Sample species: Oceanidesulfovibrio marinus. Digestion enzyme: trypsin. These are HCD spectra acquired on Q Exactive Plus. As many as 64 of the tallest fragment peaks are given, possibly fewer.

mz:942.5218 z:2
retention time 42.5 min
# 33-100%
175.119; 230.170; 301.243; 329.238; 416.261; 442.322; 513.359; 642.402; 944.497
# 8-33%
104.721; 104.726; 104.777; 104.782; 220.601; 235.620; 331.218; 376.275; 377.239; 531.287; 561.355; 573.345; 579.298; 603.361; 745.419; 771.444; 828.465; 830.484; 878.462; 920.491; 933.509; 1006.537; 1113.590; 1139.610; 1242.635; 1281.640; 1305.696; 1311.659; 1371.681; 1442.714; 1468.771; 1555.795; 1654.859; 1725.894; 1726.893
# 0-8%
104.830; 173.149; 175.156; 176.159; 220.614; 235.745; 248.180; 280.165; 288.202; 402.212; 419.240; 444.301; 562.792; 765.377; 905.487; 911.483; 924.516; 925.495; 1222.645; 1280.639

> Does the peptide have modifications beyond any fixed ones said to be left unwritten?
Yes, it carries a TMT 6/10/11-plex tag on the N-terminus.

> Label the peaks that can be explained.
175.119 is y1 +R | 288.202 is y2 +L | 416.261 is y3 +Q | 531.287 is y4 +D | 745.419 is y6 +TL | 1113.590 is y10 | 1242.635 is y11 +E | 1371.681 is y12 +E | 1442.714 is y13 +A | 1555.795 is y14 +L | 329.238 is b1 +[+229.1629]-V | 442.322 is b2 +L | 513.359 is b3 +A | 642.402 is b4 +E | 771.444 is b5 +E | 828.465 is b6 +G | 1139.610 is b9 +DPV | 1468.771 is b12 +TLD | 924.516 is y8-NH3 | 1222.645 is b10-H2O | 301.243 is a1 | 933.509 is precursor-H2O(2+) | 230.170 is whole tag

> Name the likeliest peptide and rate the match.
{"[+229.1629]-VLAEEGDPVTLDQLR": 0.99}

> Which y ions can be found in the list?
y1, y2, y3, y4, y6, y10, y11, y12, y13 and y14.

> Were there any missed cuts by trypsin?
Missed cleavages: none.